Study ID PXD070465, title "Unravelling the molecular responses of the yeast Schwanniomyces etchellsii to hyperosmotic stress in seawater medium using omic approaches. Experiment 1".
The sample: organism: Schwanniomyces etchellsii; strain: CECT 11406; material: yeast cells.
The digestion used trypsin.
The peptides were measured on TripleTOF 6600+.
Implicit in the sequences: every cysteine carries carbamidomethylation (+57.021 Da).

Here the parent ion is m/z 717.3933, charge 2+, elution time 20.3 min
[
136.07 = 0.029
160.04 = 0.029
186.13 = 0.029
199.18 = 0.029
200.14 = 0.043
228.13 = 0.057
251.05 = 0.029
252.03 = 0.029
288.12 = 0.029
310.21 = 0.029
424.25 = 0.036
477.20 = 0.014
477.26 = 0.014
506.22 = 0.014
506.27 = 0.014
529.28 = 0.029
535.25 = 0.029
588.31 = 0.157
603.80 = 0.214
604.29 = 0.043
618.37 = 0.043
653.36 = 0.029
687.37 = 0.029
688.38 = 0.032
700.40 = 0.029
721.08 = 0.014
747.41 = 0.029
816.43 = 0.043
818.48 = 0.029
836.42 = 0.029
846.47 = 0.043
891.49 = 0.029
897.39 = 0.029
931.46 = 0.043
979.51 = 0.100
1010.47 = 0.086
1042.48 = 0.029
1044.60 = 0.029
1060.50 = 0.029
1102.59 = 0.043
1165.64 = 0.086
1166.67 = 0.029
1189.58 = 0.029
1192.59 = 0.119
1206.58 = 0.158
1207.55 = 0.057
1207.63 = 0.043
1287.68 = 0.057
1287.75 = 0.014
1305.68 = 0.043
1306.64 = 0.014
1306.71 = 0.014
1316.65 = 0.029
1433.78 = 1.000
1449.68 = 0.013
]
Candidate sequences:
1. KLNVYEVPTGWK (0.99)
Elemental formula: C68H104N16O18; Monoisotopic mass: 1432.7715 Da; Bond coverage: 7 of 11; Measured neutral mass: 1432.772 Da
Interpreted peaks: [(588.31, "y5"), (618.37, "b5"), (687.37, "y6"), (747.41, "b6"), (816.43, "y7"), (818.48, "a7"), (846.47, "b7"), (979.51, "y8"), (1192.59, "y10"), (1287.68, "b11"), (1305.68, "y11"), (1433.78, "parent")]